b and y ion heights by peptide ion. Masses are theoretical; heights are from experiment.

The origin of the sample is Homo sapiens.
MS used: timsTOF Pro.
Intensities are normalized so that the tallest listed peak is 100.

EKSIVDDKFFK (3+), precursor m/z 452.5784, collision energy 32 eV
294.181=63 = y2;345.177=99 = b3;441.250=60 = y3;684.372=100 = y5;799.398=69 = y6
898.467=62 = y7;1098.583=54 = y9

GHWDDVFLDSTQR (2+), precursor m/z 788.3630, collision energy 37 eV
381.167=93 = b3;491.257=68 = y4;606.284=100 = y5;611.221=86 = b5;710.289=46 = b6
719.368=79 = y6;857.358=66 = b7;866.437=80 = y7;965.505=58 = y8;1080.532=56 = y9
1085.469=90 = b9;1172.501=48 = b10;1195.559=91 = y10;1381.638=23 = y11

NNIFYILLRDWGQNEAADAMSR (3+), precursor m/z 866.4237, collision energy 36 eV
229.093=39 = b2;342.177=84 = b3;425.690=85 = y8++;464.229=36 = y4;489.246=57 = b4
574.335=92 = b9++;650.293=29 = y6;652.309=44 = b5;668.291=53 = y12++;721.330=24 = y7
765.393=21 = b6;860.397=100 = y15++;916.939=68 = y16++;938.971=34 = b15++;973.481=40 = y17++
974.489=46 = b16++;1010.008=62 = b17++;1055.013=53 = y18++;1128.547=89 = y19++;1185.089=95 = y20++
1262.689=29 = b10;1505.790=27 = b12

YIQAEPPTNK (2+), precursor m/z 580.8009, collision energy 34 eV
277.155=61 = b2;362.203=88 = y3;459.256=87 = y4;556.309=68 = y5;685.352=20 = y6
756.389=20 = y7;884.447=59 = y8;997.531=100 = y9

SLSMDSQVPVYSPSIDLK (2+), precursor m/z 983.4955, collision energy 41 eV
575.340=50 = y5;672.393=47 = y6;749.313=37 = b7;759.425=39 = y7;848.382=100 = b8
922.488=48 = y8;945.435=20 = b9;1021.556=40 = y9;1044.503=30 = b10;1118.609=65 = y10
1207.566=63 = b11;1217.678=25 = y11;1294.598=64 = b12;1432.768=8 = y13

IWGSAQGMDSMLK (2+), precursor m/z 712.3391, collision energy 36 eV
300.171=100 = b2;478.269=68 = y4;643.320=53 = b6;724.337=43 = y6;781.358=50 = y7
831.382=10 = b8;909.417=30 = y8;980.454=27 = y9;1124.507=65 = y11

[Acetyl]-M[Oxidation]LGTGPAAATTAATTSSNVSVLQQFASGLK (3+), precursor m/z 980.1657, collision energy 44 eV
317.218=53 = y3;360.159=45 = b3;461.206=56 = b4;518.228=60 = b5;589.332=73 = y11++
622.356=49 = y6;686.318=44 = b7;750.414=100 = y7;757.355=29 = b8;828.392=45 = b9
878.473=41 = y8;883.968=74 = y17++;991.557=48 = y9;1005.529=29 = y20++;1056.053=31 = y21++
1090.625=36 = y10;1091.571=15 = y22++;1177.658=48 = y11;1211.135=59 = y25++;1239.645=47 = y26++
1290.169=56 = y27++;1375.222=15 = y29++

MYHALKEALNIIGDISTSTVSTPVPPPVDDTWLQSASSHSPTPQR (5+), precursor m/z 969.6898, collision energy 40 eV
432.170=100 = b3;642.842=67 = b11++;935.990=39 = b17++;1123.080=21 = b21++;1152.056=92 = y21++
1250.117=70 = y23++;1284.677=75 = b11

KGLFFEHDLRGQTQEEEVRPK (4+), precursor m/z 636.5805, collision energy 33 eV
379.214=100 = y6++;400.267=65 = y3;499.335=47 = y4;544.282=47 = b9++;628.378=29 = y5
722.387=36 = b6;757.420=53 = y6;886.463=34 = y7;911.464=58 = y15++;1150.575=5 = b19++
1456.750=5 = y12

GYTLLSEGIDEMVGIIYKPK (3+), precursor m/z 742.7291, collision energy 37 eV
221.092=25 = b2;244.166=29 = y2;322.140=21 = b3;372.261=45 = y3;435.224=40 = b4
459.295=33 = y8++;535.324=31 = y4;548.308=16 = b5;589.336=20 = y10++;646.850=19 = y11++
648.408=72 = y5;703.392=38 = y12++;731.902=65 = y13++;761.492=10 = y6;796.424=30 = y14++
818.513=90 = y7;839.940=80 = y15++;896.482=100 = y16++;917.582=50 = y8;934.488=10 = b9
953.024=28 = y17++;1003.548=27 = y18++;1048.622=39 = y9;1177.665=14 = y10;1178.558=13 = b11
1292.692=14 = y11;1405.776=16 = y12;1462.797=9 = y13

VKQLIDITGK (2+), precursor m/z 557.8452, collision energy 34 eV
305.182=65 = y3;418.266=64 = y4;533.293=42 = y5;646.377=100 = y6;697.424=48 = b6
759.461=44 = y7;887.520=86 = y8

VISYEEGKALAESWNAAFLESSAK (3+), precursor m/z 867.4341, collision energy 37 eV
392.214=21 = y4;521.257=23 = y5;545.793=38 = b10++;581.311=20 = b11++;592.298=23 = b5
634.341=34 = y6;689.348=61 = b13++;721.340=53 = b6;781.409=48 = y7;839.410=32 = b15++
852.446=54 = y8;874.928=59 = b16++;923.483=43 = y9;977.494=60 = b9;983.981=61 = b18++
1005.002=54 = y19++;1037.526=37 = y10;1040.523=37 = b19++;1090.578=35 = b10;1151.055=62 = y21++
1194.571=100 = y22++;1223.605=55 = y11;1310.638=6 = y12;1377.690=43 = b13;1439.680=42 = y13